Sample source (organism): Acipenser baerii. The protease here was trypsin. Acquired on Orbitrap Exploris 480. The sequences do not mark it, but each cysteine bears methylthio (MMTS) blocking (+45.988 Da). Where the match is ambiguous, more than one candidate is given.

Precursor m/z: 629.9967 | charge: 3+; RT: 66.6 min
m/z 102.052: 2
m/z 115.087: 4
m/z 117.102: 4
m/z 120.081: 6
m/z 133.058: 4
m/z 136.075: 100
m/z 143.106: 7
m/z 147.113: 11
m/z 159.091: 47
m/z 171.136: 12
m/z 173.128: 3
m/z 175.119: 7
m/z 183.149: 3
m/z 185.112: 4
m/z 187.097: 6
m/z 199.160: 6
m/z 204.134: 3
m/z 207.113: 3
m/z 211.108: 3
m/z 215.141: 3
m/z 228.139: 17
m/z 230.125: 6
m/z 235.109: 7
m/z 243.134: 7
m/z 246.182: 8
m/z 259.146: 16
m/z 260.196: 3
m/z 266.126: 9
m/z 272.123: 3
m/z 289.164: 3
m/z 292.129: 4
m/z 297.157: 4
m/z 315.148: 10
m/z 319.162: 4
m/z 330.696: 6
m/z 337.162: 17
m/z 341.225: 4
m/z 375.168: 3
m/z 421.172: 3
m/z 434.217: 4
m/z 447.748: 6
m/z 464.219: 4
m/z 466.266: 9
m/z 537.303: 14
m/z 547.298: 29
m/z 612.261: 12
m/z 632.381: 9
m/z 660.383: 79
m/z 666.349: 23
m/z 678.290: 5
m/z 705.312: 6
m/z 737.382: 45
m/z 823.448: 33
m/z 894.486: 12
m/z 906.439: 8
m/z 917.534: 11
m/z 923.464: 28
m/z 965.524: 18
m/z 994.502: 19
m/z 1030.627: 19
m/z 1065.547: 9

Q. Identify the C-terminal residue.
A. Lysine, K.

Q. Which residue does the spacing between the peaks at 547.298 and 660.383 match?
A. The spacing of 113.085 matches leucine or isoleucine (L/I), whose residue mass is 113.084.

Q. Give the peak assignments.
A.
ion	m/z
y1 +K	147.11
y2 +V	246.18
y4 +GY	466.27
y5 +A	537.30
y6 +E	666.35
y7 +A	737.38
y8 +W	923.46
y9 +A	994.50
y10 +A	1065.55
b3 +GHA	266.13
b4 +A	337.16
b5 +P	434.22
b6 +I	547.30
b7 +L	660.38
b7^2+	330.70
b8 +Y	823.45
b9 +A	894.49
b9^2+	447.75
b10 +A	965.52
y8-17	906.44
internal YA-28	207.11
internal YA	235.11
internal AEA	272.12
internal AGY	292.13
internal EAGY	421.17
immonium Y	136.08
immonium W	159.09

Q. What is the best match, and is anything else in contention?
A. GHAAPILYAAWAEAGYVK, high

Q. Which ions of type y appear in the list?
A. y1, y2, y4, y5, y6, y7, y8, y9 and y10.

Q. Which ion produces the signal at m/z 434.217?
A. That peak, m/z 434.217, is b5: the first 5 residues (GHAAP), charge 1+.

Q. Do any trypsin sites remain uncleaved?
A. The peptide contains none.